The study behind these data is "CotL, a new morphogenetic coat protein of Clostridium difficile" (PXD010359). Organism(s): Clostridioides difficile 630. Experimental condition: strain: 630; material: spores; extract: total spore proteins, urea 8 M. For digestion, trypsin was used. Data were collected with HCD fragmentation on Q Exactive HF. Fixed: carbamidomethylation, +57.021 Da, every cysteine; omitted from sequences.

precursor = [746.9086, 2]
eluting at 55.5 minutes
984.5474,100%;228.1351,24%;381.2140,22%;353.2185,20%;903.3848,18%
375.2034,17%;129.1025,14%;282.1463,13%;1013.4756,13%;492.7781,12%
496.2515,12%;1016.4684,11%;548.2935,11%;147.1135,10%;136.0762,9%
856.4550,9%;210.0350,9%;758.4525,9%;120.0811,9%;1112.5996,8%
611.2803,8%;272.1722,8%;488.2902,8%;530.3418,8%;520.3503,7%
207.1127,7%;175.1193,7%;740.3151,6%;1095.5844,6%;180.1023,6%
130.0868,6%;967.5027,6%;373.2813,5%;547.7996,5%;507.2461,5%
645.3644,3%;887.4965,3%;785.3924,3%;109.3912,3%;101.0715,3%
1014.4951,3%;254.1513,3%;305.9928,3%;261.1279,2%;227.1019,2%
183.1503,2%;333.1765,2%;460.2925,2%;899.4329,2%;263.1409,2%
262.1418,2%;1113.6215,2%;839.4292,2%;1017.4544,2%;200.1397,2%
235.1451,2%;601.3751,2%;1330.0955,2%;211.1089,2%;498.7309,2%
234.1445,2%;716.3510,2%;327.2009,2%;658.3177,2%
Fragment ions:
m/z 147.1135: y1
m/z 530.3418: y4
m/z 645.3644: y5
m/z 758.4525: y6
m/z 887.4965: y7
m/z 984.5474: y8
m/z 492.7781: y8++
m/z 1112.5996: y9
m/z 282.1463: b3
m/z 381.2140: b4
m/z 129.1025: y1-H2O
m/z 130.0868: y1-NH3
m/z 1095.5844: y9-NH3
m/z 547.7996: y9-H2O++
m/z 548.2935: y9-NH3++
m/z 254.1513: a3
m/z 353.2185: a4
m/z 200.1397: int(VQ-CO)
m/z 227.1019: int(PE)
m/z 228.1351: int(VQ)
m/z 327.2009: int(VVQ)
m/z 101.0715: Q immonium
Candidate: (pyro)-QAVVQPEIDNIRK - secure
Modified residues: cyclisation to pyroglutamate on the N-terminus; Elemental formula: C65H109N19O21; Calculated mass: 1491.8045 Da; Mass error: -1.3 ppm; Cleavages seen: 8 of 12; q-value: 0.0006; Protein: Glutamate synthase (aspB1, Q18C58); Residues: 190-202; Organism: Clostridioides difficile